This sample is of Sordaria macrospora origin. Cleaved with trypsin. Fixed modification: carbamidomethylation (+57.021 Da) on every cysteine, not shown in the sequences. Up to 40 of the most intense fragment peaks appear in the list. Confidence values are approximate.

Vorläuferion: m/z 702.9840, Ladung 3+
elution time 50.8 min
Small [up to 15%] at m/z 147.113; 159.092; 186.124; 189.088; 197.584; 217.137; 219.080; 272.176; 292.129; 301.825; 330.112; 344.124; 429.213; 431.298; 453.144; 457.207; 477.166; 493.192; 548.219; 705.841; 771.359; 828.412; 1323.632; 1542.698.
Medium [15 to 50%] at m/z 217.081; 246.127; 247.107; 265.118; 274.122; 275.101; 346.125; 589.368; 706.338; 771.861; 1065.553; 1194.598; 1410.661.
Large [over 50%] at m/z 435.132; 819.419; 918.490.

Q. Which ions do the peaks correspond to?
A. 147.113: y1 +K; 431.298: y4 +GKV; 589.368: y6 +GT; 819.419: y8 +DD; 918.490: y9 +V; 1065.553: y10 +F; 1194.598: y11 +E; 1323.632: y12 +E; 1410.661: y13 +S; 705.841: y13++; 771.359: y14++ +M; 453.144: b3 +EYC; 275.101: b2-H2O; 435.132: b3-H2O; 548.219: b4-H2O; 265.118: a2; 186.124: int(GK); 189.088: int(SE-CO); 217.081: int(SE); 219.080: int(MS); 246.127: int(CI-CO); 274.122: int(CI); 346.125: int(SEE); 477.166: int(MSEE); 493.192: int(SEEF)

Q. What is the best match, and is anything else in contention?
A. EYCIMSEEFVDDGTGKVK
Assignment confidence: 0.99
Not ruled out: none

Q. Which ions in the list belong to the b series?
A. b3.